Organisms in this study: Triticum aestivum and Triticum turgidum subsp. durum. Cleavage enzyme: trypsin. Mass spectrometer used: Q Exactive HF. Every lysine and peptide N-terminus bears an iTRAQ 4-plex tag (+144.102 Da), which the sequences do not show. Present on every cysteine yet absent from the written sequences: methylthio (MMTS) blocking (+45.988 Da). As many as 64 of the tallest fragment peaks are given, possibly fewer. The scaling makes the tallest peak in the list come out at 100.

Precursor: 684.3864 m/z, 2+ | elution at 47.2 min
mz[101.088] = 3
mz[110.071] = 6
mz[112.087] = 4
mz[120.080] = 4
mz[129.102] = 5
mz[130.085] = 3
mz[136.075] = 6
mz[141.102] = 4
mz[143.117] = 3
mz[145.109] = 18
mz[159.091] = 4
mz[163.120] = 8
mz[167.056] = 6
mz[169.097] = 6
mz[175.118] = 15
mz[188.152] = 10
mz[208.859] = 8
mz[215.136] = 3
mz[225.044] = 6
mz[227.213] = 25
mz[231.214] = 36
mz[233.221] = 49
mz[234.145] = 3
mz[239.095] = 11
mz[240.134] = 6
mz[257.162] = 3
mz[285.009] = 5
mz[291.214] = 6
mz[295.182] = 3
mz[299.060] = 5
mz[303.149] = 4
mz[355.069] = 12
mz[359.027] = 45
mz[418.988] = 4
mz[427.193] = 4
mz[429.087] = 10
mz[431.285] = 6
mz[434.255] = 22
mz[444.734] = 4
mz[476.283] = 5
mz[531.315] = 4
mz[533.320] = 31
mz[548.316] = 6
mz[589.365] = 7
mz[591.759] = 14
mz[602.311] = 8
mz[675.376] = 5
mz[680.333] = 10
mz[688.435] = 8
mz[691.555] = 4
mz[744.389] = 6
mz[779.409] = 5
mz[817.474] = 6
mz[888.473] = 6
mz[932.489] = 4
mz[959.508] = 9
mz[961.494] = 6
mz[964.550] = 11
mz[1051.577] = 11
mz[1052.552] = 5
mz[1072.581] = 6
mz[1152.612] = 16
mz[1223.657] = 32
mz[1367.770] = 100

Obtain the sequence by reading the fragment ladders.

The precursor ion (m/z 684.3864, charge 2+) has a neutral mass of 1366.758 Da.

y-ion ladder, read starting at the C-terminus, from H2O plus a proton (19.018):
y1 175.118: +156.100 = R
y 476.283: +301.165 = a gap (residues unknown)
y 589.365: +113.082 = L/I
y 688.435: +99.070 = V
y 817.474: +129.039 = E
y 964.550: +147.076 = F
y 1051.577: +87.027 = S
y 1152.612: +101.035 = T
From the final y ion to the full peptide (MH+): 215.15 = A with the terminal +144.10

The b-ion series, read from the N-terminus, with a start of 1.007 (one proton):
b 680.333: +679.326 = a gap (residues unknown)
b 779.409: +99.076 = V

Together the steps give ATSFEVL{301.165}R, with each open stretch written as its mass. L stands for leucine or isoleucine, which have the same mass.

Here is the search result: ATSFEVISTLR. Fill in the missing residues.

STL weighs 301.164, for the gap of 301.165.
The whole peptide comes to 1366.758 Da, against 1366.758 measured.

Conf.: 99%
Peaks accounted for: 112.087 (immonium R-NH3); 120.080 (immonium F); 145.109 (intact tag); 175.118 (y1+); 188.152 (a1+); 295.182 (y5++); 476.283 (y4+); 589.365 (y5+); 675.376 (parent-H2O++); 680.333 (b5+); 688.435 (y6+); 779.409 (b6+); 817.474 (y7+); 961.494 (b8-H2O+); 964.550 (y8+); 1051.577 (y9+); 1152.612 (y10+)